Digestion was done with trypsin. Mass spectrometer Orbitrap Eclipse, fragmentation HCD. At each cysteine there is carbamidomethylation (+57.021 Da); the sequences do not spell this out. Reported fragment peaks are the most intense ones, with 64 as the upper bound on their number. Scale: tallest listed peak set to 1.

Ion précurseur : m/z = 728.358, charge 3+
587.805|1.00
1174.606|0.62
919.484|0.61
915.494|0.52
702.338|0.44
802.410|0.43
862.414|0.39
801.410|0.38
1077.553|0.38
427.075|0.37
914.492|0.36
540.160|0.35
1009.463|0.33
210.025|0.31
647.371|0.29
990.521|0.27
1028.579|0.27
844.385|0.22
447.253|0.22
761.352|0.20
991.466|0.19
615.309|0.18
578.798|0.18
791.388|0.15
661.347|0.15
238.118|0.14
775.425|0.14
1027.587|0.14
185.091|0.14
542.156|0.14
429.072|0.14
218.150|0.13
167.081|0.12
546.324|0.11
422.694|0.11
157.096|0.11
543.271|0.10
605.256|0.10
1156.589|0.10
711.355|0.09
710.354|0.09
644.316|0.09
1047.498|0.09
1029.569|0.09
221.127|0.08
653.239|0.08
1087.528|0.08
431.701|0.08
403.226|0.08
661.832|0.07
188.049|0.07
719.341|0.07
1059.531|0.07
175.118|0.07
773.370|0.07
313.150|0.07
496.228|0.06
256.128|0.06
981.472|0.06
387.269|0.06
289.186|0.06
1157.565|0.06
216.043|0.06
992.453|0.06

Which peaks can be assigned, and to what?
157.096 internal GV, 167.081 internal PS-H2O, 185.091 internal PS, 218.150 y2, 238.118 internal PSA-H2O, 256.128 internal PSA, 289.186 y3, 313.150 internal PSAG, 422.694 b8-H2O++, 431.701 b8++, 447.253 y5, 496.228 b9-H2O++, 546.324 y6, 578.798 y13-H2O++, 587.805 y13++, 605.256 b5, 647.371 y7, 661.347 y14++, 761.352 b7, 775.425 y8, 844.385 b8-H2O, 919.484 y10, 981.472 a9, 990.521 y11, 1009.463 b9, 1059.531 y12-H2O, 1077.553 y12, 1156.589 y13-H2O, 1174.606 y13

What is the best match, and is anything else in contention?
SMKEEGVTFPSAGSQTVSAAAK, probability 99%

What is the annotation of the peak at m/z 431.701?
Ion: b8++. m/z: 431.701. Corresponds to the first 8 residues (SMKEEGVT), charge 2+.

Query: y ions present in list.
y2, y3, y5, y6, y7, y8, y10, y11, y12, y13 and y14.

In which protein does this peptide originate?
Signal transducing adapter molecule 2 isoform X1 (Stam2, A0A9J7JU78), residues 135 to 156 (shared; other genes: 3).

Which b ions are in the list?
b5, b7, b8 and b9.